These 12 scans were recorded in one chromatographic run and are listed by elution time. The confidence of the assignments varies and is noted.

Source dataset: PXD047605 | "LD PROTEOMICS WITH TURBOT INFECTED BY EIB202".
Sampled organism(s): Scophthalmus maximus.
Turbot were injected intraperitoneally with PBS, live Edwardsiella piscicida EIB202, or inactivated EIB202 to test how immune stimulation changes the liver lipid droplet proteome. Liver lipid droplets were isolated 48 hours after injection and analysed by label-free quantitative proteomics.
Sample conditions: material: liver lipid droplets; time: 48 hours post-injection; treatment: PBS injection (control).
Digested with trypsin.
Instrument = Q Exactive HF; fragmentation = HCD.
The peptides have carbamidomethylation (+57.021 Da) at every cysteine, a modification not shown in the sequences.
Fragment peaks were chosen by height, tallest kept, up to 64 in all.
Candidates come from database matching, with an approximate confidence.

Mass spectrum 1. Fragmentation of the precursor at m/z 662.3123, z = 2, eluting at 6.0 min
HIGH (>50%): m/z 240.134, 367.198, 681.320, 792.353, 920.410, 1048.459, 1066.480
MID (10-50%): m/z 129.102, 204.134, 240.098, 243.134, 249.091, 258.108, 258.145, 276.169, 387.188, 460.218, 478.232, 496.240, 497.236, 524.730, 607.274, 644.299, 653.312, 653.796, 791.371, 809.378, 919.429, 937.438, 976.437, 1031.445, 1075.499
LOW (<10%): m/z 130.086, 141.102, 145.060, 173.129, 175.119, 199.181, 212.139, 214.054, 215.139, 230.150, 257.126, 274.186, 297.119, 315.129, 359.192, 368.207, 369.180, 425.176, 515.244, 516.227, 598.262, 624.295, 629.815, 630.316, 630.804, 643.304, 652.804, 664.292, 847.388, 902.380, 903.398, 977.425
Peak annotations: {"1048.459": "y_9", "129.102": "y_1-H2O", "524.730": "y_9(2+)", "1031.445": "y_9-NH3", "653.796": "p-NH3(2+)", "276.169": "b_2", "653.312": "p-H2O(2+)", "598.262": "y_10(2+)", "230.150": "y_2-H2O", "130.086": "y_1-NH3"}
Peptide: KFPYCDGAHTK
Confidence in the match: 60%
Competing matches: EKEETEQKM[Oxidation]R, 10%

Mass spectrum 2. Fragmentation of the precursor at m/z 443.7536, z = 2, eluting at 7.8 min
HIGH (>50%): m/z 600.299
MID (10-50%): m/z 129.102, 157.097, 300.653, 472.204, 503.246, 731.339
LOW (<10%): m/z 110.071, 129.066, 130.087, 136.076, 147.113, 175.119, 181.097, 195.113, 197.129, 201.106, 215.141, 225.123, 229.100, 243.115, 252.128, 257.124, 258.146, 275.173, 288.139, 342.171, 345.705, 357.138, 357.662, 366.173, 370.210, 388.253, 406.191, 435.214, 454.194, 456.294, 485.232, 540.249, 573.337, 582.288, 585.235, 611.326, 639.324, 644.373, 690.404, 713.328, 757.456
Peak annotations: {"129.102": "y_1-H2O", "644.373": "y_6", "147.113": "y_1", "573.337": "y_5", "215.141": "a_2", "130.087": "y_1-NH3", "388.253": "y_3", "258.146": "y_2-NH3", "225.123": "b_2-H2O", "275.173": "y_2", "757.456": "y_7"}
Peptide: ELAGQIQK
Confidence in the match: 90%
Likely also present: GVMPPGSDK (2+), giving b_2 157.097, b_3 288.139, y_4 406.191, y_5 503.246, y_6 600.299, y_7 731.339

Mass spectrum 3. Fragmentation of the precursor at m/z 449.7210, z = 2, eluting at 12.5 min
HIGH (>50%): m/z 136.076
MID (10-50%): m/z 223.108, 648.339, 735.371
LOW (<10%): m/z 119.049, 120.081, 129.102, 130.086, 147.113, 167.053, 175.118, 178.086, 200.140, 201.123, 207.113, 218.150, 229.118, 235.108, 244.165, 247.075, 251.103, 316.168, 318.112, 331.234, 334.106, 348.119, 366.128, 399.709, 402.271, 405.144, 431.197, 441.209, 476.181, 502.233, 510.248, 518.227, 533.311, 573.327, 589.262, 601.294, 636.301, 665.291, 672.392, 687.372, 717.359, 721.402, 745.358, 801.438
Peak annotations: {"136.076": "Imm-Y", "735.371": "y_7", "648.339": "y_6", "223.108": "a_2", "218.150": "y_2", "533.311": "y_5", "251.103": "b_2", "405.144": "internal SDMA", "318.112": "internal DMA", "129.102": "y_1-H2O", "331.234": "y_3", "147.113": "y_1", "402.271": "y_4", "201.123": "y_2-NH3", "130.086": "y_1-NH3", "431.197": "internal DMAL", "334.106": "internal SDM", "717.359": "y_7-H2O", "366.128": "b_3", "247.075": "internal DM", "441.209": "p-NH3(2+)", "200.140": "y_2-H2O", "348.119": "b_3-H2O", "316.168": "internal MAL"}
Peptide: YSDMALAK
Confidence in the match: 99%

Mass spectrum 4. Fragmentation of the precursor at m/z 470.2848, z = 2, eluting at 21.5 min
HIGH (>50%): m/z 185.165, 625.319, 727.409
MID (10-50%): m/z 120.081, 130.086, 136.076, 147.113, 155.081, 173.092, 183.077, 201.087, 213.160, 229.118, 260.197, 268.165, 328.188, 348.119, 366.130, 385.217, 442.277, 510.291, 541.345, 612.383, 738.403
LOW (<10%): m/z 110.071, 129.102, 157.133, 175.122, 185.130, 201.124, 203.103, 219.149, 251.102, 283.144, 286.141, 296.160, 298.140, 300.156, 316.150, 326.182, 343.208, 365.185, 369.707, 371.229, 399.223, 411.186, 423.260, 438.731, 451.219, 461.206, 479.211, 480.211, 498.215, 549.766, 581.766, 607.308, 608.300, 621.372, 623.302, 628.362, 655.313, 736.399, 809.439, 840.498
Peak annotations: {"727.409": "y_7", "185.165": "a_2", "612.383": "y_6", "442.277": "y_4", "213.160": "b_2", "541.345": "y_5", "268.165": "internal VPA", "328.188": "b_3", "343.208": "y_3", "326.182": "y_3-NH3", "840.498": "y_8", "399.223": "b_4", "286.141": "internal DAV", "300.156": "internal IDA", "371.229": "a_4"}
Peptide: VIDAVVPAR
Confidence in the match: 99%

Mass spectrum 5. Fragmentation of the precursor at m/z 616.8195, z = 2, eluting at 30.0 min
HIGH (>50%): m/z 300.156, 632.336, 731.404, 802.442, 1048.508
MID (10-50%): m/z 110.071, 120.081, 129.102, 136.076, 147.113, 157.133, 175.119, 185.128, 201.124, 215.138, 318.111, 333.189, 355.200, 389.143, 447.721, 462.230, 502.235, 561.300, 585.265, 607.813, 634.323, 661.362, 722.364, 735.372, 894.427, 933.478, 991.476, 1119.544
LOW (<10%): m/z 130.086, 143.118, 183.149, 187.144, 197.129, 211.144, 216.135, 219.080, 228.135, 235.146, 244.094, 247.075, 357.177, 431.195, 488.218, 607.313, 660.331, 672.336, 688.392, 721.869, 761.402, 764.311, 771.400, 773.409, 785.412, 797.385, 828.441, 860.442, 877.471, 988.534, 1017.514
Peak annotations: {"632.336": "y_6", "731.404": "y_7", "802.442": "y_8", "300.156": "b_3", "1048.508": "y_10", "157.133": "a_2", "561.300": "y_5", "185.128": "b_2", "933.478": "y_9", "175.119": "y_1", "318.111": "internal ADM", "607.813": "p-H2O(2+)", "1119.544": "y_11", "462.230": "y_4", "502.235": "b_5", "333.189": "y_3", "431.195": "b_4", "771.400": "b_8", "219.080": "internal DM-CO", "247.075": "internal DM", "672.336": "b_7", "785.412": "y_8-NH3"}
Peptide: LADMAVAVESAR
Confidence in the match: 99%

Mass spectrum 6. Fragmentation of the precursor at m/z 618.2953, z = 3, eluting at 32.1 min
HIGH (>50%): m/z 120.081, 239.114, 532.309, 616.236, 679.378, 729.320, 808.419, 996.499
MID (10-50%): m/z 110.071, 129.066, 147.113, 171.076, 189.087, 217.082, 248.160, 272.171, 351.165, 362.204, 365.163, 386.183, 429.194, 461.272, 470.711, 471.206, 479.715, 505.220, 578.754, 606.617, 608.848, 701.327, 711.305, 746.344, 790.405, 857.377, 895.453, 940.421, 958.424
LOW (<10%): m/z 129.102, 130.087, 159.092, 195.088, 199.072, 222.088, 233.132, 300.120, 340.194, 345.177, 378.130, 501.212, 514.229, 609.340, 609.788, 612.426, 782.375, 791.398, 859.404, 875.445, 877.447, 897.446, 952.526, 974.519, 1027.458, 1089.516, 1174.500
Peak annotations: {"679.378": "y_6", "616.236": "b_5", "729.320": "b_6", "532.309": "y_5", "996.499": "y_9", "808.419": "y_7", "120.081": "Imm-F", "239.114": "b_2", "895.453": "y_8", "362.204": "y_3", "857.377": "b_7", "461.272": "y_4", "746.344": "b_13(2+)", "189.087": "internal TS", "147.113": "y_1", "701.327": "a_6", "217.082": "internal SE", "248.160": "y_2", "470.711": "b_8-H2O(2+)", "110.071": "Imm-H", "171.076": "internal TS-H2O", "711.305": "b_6-H2O", "365.163": "b_6(2+)", "471.206": "b_8-NH3(2+)", "790.405": "y_7-H2O", "940.421": "b_8-H2O", "958.424": "b_8", "386.183": "b_3", "429.194": "b_7(2+)", "479.715": "b_8(2+)", "578.754": "b_10-H2O(2+)", "877.447": "y_8-H2O", "129.102": "y_1-H2O", "501.212": "b_4", "345.177": "y_3-NH3", "199.072": "internal SE-H2O", "1174.500": "b_10", "340.194": "y_6(2+)", "378.130": "internal FDD", "130.087": "y_1-NH3", "791.398": "y_7-NH3", "514.229": "b_9-H2O(2+)"}
Peptide: THFDDLQTSEFAVNTK
Confidence in the match: 99%

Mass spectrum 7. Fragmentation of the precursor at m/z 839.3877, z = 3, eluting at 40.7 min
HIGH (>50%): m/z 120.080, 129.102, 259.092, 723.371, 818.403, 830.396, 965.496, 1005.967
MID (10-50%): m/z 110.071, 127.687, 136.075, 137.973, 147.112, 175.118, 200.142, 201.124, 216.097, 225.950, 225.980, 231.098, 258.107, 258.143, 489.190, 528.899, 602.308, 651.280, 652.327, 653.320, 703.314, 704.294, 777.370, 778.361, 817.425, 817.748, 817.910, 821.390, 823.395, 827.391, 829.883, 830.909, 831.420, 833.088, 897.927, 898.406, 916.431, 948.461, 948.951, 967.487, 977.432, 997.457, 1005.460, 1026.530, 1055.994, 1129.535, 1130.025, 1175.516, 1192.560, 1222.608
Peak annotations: {"120.080": "Imm-F", "723.371": "y_7", "965.496": "y_9", "1005.967": "y_18(2+) M+1", "129.102": "y_1-H2O", "259.092": "b_2", "652.327": "y_6", "1055.994": "y_19(2+)", "147.112": "y_1", "136.075": "Imm-Y", "948.461": "y_17(2+)", "897.927": "y_16(2+)", "1005.460": "y_18(2+)", "817.910": "y_15(2+)", "704.294": "b_6-H2O", "1129.535": "y_20(2+)", "231.098": "a_2", "216.097": "internal TN", "201.124": "y_2-NH3", "489.190": "b_4-H2O", "258.143": "internal KE"}
Peptide: EEFTNTCPSDKEIEIAYGDVAK
Confidence in the match: 90%

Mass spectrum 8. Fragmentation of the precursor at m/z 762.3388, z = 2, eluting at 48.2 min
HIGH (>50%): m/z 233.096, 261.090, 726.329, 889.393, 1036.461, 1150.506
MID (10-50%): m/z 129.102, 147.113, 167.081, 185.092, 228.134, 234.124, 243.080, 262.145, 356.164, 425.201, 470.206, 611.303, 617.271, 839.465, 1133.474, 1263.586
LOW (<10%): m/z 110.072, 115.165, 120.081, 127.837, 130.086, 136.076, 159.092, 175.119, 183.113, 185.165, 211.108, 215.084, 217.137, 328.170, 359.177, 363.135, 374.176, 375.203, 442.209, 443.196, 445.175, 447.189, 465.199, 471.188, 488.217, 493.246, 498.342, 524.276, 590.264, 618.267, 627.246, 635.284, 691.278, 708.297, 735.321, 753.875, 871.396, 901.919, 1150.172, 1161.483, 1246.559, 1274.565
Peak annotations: {"1150.506": "y_9", "889.393": "y_7", "261.090": "b_2", "233.096": "a_2", "1036.461": "y_8", "726.329": "y_6", "425.201": "y_3", "1263.586": "y_10", "228.134": "internal IN", "611.303": "y_5", "1133.474": "y_9-NH3", "617.271": "b_5-H2O", "356.164": "b_3-H2O", "147.113": "y_1", "243.080": "b_2-H2O", "470.206": "b_4-H2O", "129.102": "y_1-H2O", "374.176": "b_3", "524.276": "y_4", "136.076": "Imm-Y", "120.081": "Imm-F", "471.188": "b_4-NH3", "130.086": "y_1-NH3", "488.217": "b_4", "635.284": "b_5", "1246.559": "y_10-NH3", "375.203": "internal INF", "465.199": "internal YDSV", "359.177": "internal MIN"}
Peptide: EMINFYDSVYDK
Confidence in the match: 99%

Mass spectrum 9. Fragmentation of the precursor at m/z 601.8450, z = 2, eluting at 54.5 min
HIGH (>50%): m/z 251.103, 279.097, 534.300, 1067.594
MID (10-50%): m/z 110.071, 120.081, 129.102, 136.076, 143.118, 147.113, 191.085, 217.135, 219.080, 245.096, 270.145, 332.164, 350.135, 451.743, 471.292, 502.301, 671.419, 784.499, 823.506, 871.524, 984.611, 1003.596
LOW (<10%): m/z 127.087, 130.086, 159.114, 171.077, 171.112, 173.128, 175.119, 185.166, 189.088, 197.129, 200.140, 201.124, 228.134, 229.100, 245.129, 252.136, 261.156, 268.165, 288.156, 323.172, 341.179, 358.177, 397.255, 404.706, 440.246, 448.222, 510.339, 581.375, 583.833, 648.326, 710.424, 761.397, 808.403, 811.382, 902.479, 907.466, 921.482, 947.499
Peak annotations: {"871.524": "y_9", "471.292": "y_5", "332.164": "b_3", "219.080": "b_2", "270.145": "internal SLS-H2O", "191.085": "a_2", "671.419": "y_7", "984.611": "y_10", "129.102": "y_1-H2O", "147.113": "y_1", "784.499": "y_8", "268.165": "b_3-CH4SO", "228.134": "internal LGG", "288.156": "internal SLS", "130.086": "y_1-NH3", "261.156": "y_3"}
Peptide: M[Oxidation]AISLSLPLGGK
Confidence in the match: 99%
Likely also present: DYAVSTVPM[Oxidation]LEALHLK (3+), giving b_2 279.097, b_3 350.135, y_3 397.255, y_4 510.339, y_5 581.375, y_6 710.424, y_7 823.506, y_9 1067.594

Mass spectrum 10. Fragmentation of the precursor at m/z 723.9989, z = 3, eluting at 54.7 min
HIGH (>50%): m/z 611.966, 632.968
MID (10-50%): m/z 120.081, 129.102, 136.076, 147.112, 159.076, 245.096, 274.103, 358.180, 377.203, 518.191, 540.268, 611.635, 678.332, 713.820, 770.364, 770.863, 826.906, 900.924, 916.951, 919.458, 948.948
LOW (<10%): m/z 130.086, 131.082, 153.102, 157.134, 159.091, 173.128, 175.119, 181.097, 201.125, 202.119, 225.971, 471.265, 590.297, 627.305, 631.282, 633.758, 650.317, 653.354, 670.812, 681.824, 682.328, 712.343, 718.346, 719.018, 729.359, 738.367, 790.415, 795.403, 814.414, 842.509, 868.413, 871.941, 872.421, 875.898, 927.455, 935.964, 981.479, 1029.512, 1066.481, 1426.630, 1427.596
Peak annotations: {"632.968": "y_15(3+)", "770.863": "y_12(2+) M+1", "274.103": "b_3", "713.820": "y_11(2+)", "770.364": "y_12(2+)", "147.112": "y_1", "129.102": "y_1-H2O", "826.906": "y_13(2+)", "948.948": "y_15(2+)", "159.076": "b_2", "377.203": "y_3", "358.180": "internal PM[Oxidation]I", "540.268": "y_4", "916.951": "y_15-CH4SO(2+)", "136.076": "Imm-Y", "919.458": "y_7", "518.191": "b_5", "682.328": "y_11-CH4SO(2+) M+1", "130.086": "y_1-NH3", "1426.630": "y_11", "790.415": "y_6", "653.354": "y_5", "131.082": "a_2", "738.367": "y_12-CH4SO(2+)", "590.297": "y_9(2+)", "631.282": "b_6", "681.824": "y_11-CH4SO(2+)", "1066.481": "y_8", "471.265": "internal PM[Oxidation]IL"}
Peptide: TGDPM[Oxidation]ILSCLM[Oxidation]EHLYTEK
Confidence in the match: 99%

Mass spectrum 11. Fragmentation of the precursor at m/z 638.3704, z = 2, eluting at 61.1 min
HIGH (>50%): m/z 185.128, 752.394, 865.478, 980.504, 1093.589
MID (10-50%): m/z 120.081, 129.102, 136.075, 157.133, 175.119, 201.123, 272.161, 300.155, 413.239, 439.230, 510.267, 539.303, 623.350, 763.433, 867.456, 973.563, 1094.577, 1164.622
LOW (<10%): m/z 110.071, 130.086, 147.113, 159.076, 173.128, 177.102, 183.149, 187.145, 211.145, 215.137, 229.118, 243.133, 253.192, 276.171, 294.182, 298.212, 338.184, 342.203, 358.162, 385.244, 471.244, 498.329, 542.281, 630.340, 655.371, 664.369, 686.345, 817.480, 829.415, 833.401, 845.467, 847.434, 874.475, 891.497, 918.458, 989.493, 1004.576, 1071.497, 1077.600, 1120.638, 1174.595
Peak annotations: {"865.478": "b_9-H2O", "120.081": "Imm-F", "129.102": "y_1-H2O", "763.433": "y_7", "272.161": "b_3", "891.497": "y_8", "664.369": "y_6", "1004.576": "y_9", "276.171": "y_2-H2O", "159.076": "b_2", "147.113": "y_1", "385.244": "b_4", "874.475": "y_8-NH3", "294.182": "y_2", "130.086": "y_1-NH3"}
Peptide: TGILQVGDVVFK
Confidence in the match: 99%
Likely also present: LALDLEIATYR (2+), giving y_1 175.119, b_2 185.128, b_3 298.212, y_2 338.184, b_4 413.239, y_3 439.230, y_4 510.267, y_5 623.350, y_6 752.394, y_8 980.504, y_9 1093.589, y_10 1164.622

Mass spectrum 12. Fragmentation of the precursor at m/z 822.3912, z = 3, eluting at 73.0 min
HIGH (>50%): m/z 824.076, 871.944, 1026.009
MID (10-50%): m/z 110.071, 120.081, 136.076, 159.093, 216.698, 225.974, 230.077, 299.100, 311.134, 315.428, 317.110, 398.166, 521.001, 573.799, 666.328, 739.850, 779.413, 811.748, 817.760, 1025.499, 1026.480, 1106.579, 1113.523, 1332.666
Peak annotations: {"1026.009": "y_18(2+) M+1", "871.944": "y_16(2+)", "110.071": "Imm-H", "666.328": "y_12(2+)", "317.110": "b_4", "1025.499": "y_18(2+)", "299.100": "b_4-H2O", "230.077": "b_3", "120.081": "Imm-F", "398.166": "b_5-H2O", "779.413": "y_14(2+)"}
Peptide: DGGSVCFGQLLGMCDHVSLTLAK
Confidence in the match: 90%